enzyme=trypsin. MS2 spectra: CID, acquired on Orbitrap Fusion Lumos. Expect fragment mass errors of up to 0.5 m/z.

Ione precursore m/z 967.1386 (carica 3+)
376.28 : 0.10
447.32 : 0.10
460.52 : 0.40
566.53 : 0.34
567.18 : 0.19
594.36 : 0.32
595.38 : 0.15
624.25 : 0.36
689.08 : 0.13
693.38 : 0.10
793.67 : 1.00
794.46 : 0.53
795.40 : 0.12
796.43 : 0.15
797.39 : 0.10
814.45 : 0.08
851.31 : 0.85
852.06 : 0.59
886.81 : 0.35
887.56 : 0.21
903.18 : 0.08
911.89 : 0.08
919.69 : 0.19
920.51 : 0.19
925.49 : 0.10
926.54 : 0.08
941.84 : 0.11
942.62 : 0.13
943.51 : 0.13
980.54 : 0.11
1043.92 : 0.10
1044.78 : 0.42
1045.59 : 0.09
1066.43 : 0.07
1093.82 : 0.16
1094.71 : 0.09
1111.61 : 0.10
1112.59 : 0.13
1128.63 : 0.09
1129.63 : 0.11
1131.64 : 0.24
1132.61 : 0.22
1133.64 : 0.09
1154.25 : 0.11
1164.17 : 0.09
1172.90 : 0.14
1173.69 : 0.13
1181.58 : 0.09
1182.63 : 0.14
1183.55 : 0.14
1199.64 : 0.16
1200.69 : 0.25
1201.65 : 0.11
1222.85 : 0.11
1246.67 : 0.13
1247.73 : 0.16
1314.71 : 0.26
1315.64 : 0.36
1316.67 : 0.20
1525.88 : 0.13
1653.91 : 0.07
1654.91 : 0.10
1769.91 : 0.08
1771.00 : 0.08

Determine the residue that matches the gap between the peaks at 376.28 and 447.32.
A difference of 71.04 is observed; it matches alanine (A), residue mass 71.04.

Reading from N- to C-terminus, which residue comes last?
It is lysine (K).

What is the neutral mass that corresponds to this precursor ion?
Take the m/z, subtract 1.00728, multiply what remains by 3, and you get 2898.394 Da.

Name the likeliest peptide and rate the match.
- VWGNVGTVEWADPIEDPDPEVM(ox)AK(tmt) | 99%

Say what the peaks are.
793.67 y(12)++, 851.31 y(13)++, 460.52 y(6)++, 624.25 y(9)++, 886.81 y(14)++, 566.53 y(8)++, 594.36 y(3), 1314.71 b(12), 1131.64 y(8), 919.69 y(6), 1093.82 y(17)++, 1199.64 b(11), 796.43 b(8)-NH3, 1172.90 y(19)++, 1182.63 b(11)-NH3, 1246.67 y(9), 942.62 b(9), 1111.61 b(10)-NH3, 447.32 y(2), 925.49 b(9)-NH3, 693.38 y(4), 376.28 y(1), 797.39 b(8)-NH3 iso1, 1043.92 y(16)++, 1181.58 b(11)-H2O, 1128.63 b(10), 1653.91 b(15)